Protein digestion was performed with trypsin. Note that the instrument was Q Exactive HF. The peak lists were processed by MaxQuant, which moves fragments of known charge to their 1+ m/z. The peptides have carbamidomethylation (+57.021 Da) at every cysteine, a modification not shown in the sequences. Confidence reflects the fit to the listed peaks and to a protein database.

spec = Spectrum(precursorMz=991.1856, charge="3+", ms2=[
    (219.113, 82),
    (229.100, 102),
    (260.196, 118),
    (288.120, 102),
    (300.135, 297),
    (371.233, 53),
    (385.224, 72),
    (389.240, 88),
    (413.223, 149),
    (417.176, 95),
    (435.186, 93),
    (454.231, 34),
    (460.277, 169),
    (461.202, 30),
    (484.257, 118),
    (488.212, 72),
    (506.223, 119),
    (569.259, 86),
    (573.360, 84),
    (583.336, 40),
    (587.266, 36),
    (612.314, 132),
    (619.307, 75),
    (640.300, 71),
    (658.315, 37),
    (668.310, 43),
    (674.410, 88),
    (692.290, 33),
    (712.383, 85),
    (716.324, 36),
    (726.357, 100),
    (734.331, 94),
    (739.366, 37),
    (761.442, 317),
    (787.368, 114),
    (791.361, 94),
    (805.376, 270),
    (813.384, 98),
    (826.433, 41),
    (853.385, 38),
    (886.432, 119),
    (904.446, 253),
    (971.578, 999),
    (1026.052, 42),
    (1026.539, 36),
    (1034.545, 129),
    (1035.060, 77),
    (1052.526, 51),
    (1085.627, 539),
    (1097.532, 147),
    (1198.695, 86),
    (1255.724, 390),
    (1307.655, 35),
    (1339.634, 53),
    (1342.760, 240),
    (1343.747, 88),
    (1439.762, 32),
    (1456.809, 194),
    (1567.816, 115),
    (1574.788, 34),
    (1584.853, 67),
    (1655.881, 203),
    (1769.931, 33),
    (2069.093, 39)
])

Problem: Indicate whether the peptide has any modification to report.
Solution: No.

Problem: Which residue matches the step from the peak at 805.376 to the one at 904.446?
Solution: For a gap of 99.070, the match is valine (V), with residue mass 99.068.

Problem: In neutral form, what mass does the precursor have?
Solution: 2970.535 Da, from (m/z − 1.00728) × 3.

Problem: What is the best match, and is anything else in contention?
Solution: {"AFSEALDAVPMALAQNSGLNPISTLAEIK": "very high, 99%"}

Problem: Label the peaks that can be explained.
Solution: y9+ 971.58 | y10+ 1085.63 | y12+ 1255.72 | y7+ 761.44 | internal PMA 300.14 | b8+ 805.38 | b9+ 904.45 | y13+ 1342.76 | y16+ 1655.88 | y14+ 1456.81 | y4+ 460.28 | internal PMAL 413.22 | internal PMALAQ 612.31 | y20++ 1034.55 | b9-H2O+ 886.43 | b5+ 506.22 | y2+ 260.20 | internal PMALA 484.26 | y15-NH3+ 1567.82 | b8-H2O+ 787.37 | internal PM 229.10 | internal SEA 288.12 | b4-H2O+ 417.18 | b7+ 734.33 | b4+ 435.19 | y3+ 389.24 | y6+ 674.41 | y11+ 1198.70 | y5+ 573.36 | b2+ 219.11 | b6+ 619.31 | b5-H2O+ 488.21 | y15+ 1584.85 | y3-H2O+ 371.23 | y20-NH3++ 1026.05 | b7-H2O+ 716.32 | y14-NH3+ 1439.76

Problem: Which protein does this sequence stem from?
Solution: T-complex protein 1 subunit epsilon (BJF96_g2763, A0AA45APK8), residues 455 to 483; the same sequence is also encoded elsewhere (other genes: 1).

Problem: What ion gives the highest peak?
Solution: m/z 971.578 is assigned as y9+, that is, the last 9 residues (PISTLAEIK), charge 1+.

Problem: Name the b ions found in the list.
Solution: b2, b4, b5, b6, b7, b8 and b9.

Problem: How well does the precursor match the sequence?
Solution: Theoretical m/z 991.1864; mass error -0.8 ppm.